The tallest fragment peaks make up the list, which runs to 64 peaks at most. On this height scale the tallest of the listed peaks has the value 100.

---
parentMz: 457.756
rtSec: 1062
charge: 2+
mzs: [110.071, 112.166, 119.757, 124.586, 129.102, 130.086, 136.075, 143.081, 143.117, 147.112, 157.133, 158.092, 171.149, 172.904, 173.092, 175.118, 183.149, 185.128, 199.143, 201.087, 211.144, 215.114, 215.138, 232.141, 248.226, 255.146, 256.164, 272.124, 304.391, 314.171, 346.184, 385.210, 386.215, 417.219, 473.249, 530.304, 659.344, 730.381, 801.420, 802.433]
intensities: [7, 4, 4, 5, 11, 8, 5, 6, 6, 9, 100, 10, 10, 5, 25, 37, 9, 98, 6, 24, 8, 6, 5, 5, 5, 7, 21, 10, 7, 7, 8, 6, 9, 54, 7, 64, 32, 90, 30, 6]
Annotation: 175.118 y1, 232.141 y2, 346.184 y3, 417.219 y4, 530.304 y5, 659.344 y6, 730.381 y7, 801.420 y8, 185.128 b2, 256.164 b3, 385.210 b4, 158.092 y1-NH3, 215.114 y2-NH3, 157.133 a2, 143.081 int AA, 173.092 int AE-CO, 201.087 int AE, 272.124 int AAE, 314.171 int AEI
ID: LAAEIANGR
How sure: 0.99
Modified residues: none
Elemental formula: C38H67N13O13
Calculated mass: 913.4981 Da
Intensity explained: 81%
Backbone bonds with an ion: 8 of 8
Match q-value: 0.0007
Observed mass: 913.497 Da
Order taken from the database: none

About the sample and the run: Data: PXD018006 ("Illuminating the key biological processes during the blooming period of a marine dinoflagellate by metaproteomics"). This sample is of Prorocentrum donghaiense origin. Enzyme used for proteolysis: trypsin. Measured on Q Exactive HF (HCD).